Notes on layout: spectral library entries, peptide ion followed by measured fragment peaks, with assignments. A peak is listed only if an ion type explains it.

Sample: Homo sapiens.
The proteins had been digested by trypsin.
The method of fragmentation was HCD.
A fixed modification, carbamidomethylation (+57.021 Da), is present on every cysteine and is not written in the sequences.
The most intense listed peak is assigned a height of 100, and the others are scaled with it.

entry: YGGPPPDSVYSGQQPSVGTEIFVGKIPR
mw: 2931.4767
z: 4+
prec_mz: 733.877
ms2:
- [101.0716, 16, "imm(Q)"]
- [120.0813, 16, "imm(F)"]
- [136.0761, 60, "imm(Y)"]
- [167.0818, 8, "int PS-H2O"]
- [175.1191, 7, "y1"]
- [185.0925, 10, "int PS"]
- [186.0876, 10, "int GQ"]
- [212.1041, 7, "int GGP"]
- [213.0880, 7, "int PD"]
- [272.1725, 18, "y2"]
- [273.1206, 11, "int SGQ"]
- [278.1146, 7, "b3"]
- [339.2404, 9, "int KIP"]
- [385.2573, 10, "y3"]
- [407.1941, 17, "int PPPD"]
- [472.2193, 12, "b5"]
- [500.6253, 14, "y14+++"]
- [569.2789, 7, "b6"]
- [570.3737, 32, "y5"]
- [608.8569, 24, "y11++"]
- [658.3911, 13, "y12++"]
- [669.4426, 20, "y6"]
- [701.9088, 15, "y13++"]
- [741.4319, 10, "y14-H2O++"]
- [750.4349, 100, "y14++"]
- [771.3313, 8, "b8"]
- [805.9579, 26, "y15-NH3++"]
- [816.5116, 32, "y7"]
- [852.3955, 17, "b9-H2O"]
- [870.3951, 17, "b9"]
- [929.5964, 17, "y8"]
- [950.5226, 9, "y18++"]
- [1033.4580, 7, "b10"]
- [1058.6466, 10, "y9"]
- [1216.7095, 17, "y11"]
Confidence: almost certain, 99%

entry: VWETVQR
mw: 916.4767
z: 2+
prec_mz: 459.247
ms2:
- [159.0923, 11, "imm(W)"]
- [175.1196, 8, "y1"]
- [228.1347, 1, "int VQ"]
- [258.1610, 25, "a2"]
- [286.1548, 21, "b2"]
- [288.1339, 1, "int WE-CO"]
- [303.1783, 4, "y2"]
- [316.1296, 3, "int WE"]
- [385.2196, 2, "y3-NH3"]
- [400.7060, 1, "y6-H2O++"]
- [401.2000, 11, "y6-NH3++"]
- [402.2474, 5, "y3"]
- [409.7122, 2, "y6++"]
- [415.1987, 1, "b3"]
- [486.2713, 1, "y4-NH3"]
- [503.2953, 32, "y4"]
- [614.3276, 15, "y5-H2O"]
- [632.3382, 100, "y5"]
- [800.4042, 1, "y6-H2O"]
- [801.3980, 2, "y6-NH3"]
- [818.4173, 27, "y6"]
Confidence: almost certain, 99%

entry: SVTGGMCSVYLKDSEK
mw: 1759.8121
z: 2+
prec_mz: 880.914
ms2:
- [104.0537, 5, "imm(M)"]
- [129.1027, 77, "y1-H2O"]
- [130.0867, 22, "y1-NH3"]
- [133.0432, 6, "imm(C(cam))"]
- [136.0763, 22, "imm(Y)"]
- [147.1134, 32, "y1"]
- [159.0770, 22, "int TG"]
- [159.1132, 100, "a2"]
- [187.1087, 56, "b2"]
- [201.1239, 6, "int VT"]
- [216.0985, 40, "int TGG"]
- [258.1473, 7, "y2-H2O"]
- [270.1448, 6, "b3-H2O"]
- [288.1553, 6, "b3"]
- [327.1700, 6, "b4-H2O"]
- [329.1303, 14, "int CSV-H2O"]
- [347.1396, 8, "int CSV"]
- [363.1866, 33, "y3"]
- [384.1888, 29, "b5-H2O"]
- [402.2002, 6, "b5"]
- [478.2165, 39, "y4"]
- [515.2284, 7, "b6-H2O"]
- [533.2457, 7, "b6"]
- [588.2971, 5, "y5-H2O"]
- [606.3135, 55, "y5"]
- [675.2628, 5, "b7-H2O"]
- [701.3916, 9, "y6-H2O"]
- [719.3944, 38, "y6"]
- [737.3488, 17, "y13++"]
- [787.8646, 57, "y14++"]
- [788.3683, 60, "y14++ iso1"]
- [864.4394, 8, "y7-H2O"]
- [981.5209, 22, "y8"]
- [1068.5487, 44, "y9"]
- [1228.5939, 60, "y10"]
- [1359.6338, 7, "y11"]
- [1416.6417, 7, "y12"]
- [1473.6729, 7, "y13"]
- [1574.6996, 18, "y14"]
Confidence: almost certain, 99%

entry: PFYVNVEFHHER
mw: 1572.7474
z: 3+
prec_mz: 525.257
ms2:
- [102.0555, 10, "imm(E)"]
- [110.0717, 27, "imm(H)"]
- [120.0810, 59, "imm(F)"]
- [136.0758, 62, "imm(Y)"]
- [175.1191, 29, "y1"]
- [186.1239, 14, "int VN-CO"]
- [214.1187, 21, "int VN"]
- [217.1336, 100, "a2"]
- [235.1441, 33, "int YV-CO"]
- [245.1286, 40, "b2"]
- [263.1389, 12, "int YV"]
- [283.1440, 33, "int FY-CO"]
- [289.6432, 10, "y4++"]
- [304.1611, 12, "y2"]
- [311.1388, 21, "int FY"]
- [343.1617, 5, "int NVE"]
- [363.1772, 6, "y5++"]
- [377.1818, 17, "int YVN"]
- [408.1916, 12, "b3"]
- [410.2072, 4, "int FYV"]
- [418.6936, 5, "y6-H2O++"]
- [424.1930, 4, "y3-NH3"]
- [441.2201, 37, "y3"]
- [477.2328, 7, "y7++"]
- [534.2545, 19, "y8++"]
- [578.2794, 28, "y4"]
- [583.7886, 19, "y9++"]
- [621.3029, 8, "b5"]
- [665.3198, 14, "y10++"]
- [725.3481, 43, "y5"]
- [738.8549, 6, "y11++"]
- [836.3796, 7, "y6-H2O"]
- [854.3907, 49, "y6"]
- [953.4590, 18, "y7"]
- [1050.4756, 8, "y8-NH3"]
- [1067.5023, 44, "y8"]
- [1166.5695, 15, "y9"]
Confidence: almost certain, 99%

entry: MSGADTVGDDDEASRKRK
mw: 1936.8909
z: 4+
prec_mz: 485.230
ms2:
- [127.0505, 2, "int SG-H2O"]
- [129.1022, 1, "y1-H2O"]
- [145.0611, 3, "int SG"]
- [173.0562, 2, "int GD"]
- [191.0849, 2, "a2"]
- [201.0693, 2, "b2-H2O"]
- [216.0980, 3, "int SGA"]
- [217.0823, 2, "int DT"]
- [219.0802, 2, "b2"]
- [244.0931, 1, "int GAD"]
- [276.1012, 1, "b3"]
- [303.2141, 2, "y2"]
- [319.1443, 2, "a4"]
- [331.1254, 8, "int SGAD"]
- [347.1374, 2, "b4"]
- [373.2435, 3, "y6++"]
- [429.2531, 1, "y7-NH3++"]
- [437.7649, 11, "y7++"]
- [444.1558, 2, "b5-H2O"]
- [462.1652, 4, "b5"]
- [495.2786, 12, "y8++"]
- [543.7859, 2, "y9-H2O++"]
- [544.2839, 3, "y9-NH3++"]
- [545.2028, 14, "b6-H2O"]
- [552.7924, 20, "y9++"]
- [563.2140, 12, "b6"]
- [601.7975, 1, "y10-NH3++"]
- [610.3062, 9, "y10++"]
- [629.8118, 7, "y11-H2O++"]
- [630.3050, 10, "y11-NH3++"]
- [638.8167, 100, "y11++"]
- [688.3511, 6, "y12++"]
- [738.8757, 3, "y13++"]
- [787.3840, 1, "y14-H2O++"]
- [796.3855, 3, "y14++"]
Confidence: almost certain, 99%

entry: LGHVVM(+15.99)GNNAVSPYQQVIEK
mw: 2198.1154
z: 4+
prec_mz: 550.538
ms2:
- [110.0719, 8, "imm(H)"]
- [129.1030, 30, "y1-H2O"]
- [130.0867, 8, "y1-NH3"]
- [136.0762, 55, "imm(Y)"]
- [147.1132, 28, "y1"]
- [171.1135, 14, "b2"]
- [233.1295, 21, "int PY-CO"]
- [258.1464, 18, "y2-H2O"]
- [261.1230, 14, "int PY"]
- [276.1569, 15, "y2"]
- [308.1731, 16, "b3"]
- [389.1824, 17, "int PYQ"]
- [389.2401, 16, "y3"]
- [461.2174, 18, "b9-NH3++"]
- [469.7320, 56, "b9++"]
- [488.3116, 23, "y4"]
- [494.2647, 8, "y8-NH3++"]
- [496.2440, 15, "b10-H2O++"]
- [496.7373, 21, "b10-NH3++"]
- [502.7751, 68, "y8++"]
- [505.2494, 100, "b10++"]
- [546.2921, 29, "y9++"]
- [589.2928, 25, "b12-H2O++"]
- [599.3477, 8, "y5-NH3"]
- [727.4032, 26, "y6-NH3"]
- [744.4302, 52, "y6"]
- [907.4906, 26, "y7"]
- [1004.5390, 39, "y8"]
- [1009.5011, 11, "b10"]
- [1091.5806, 34, "y9"]
Confidence: almost certain, 99%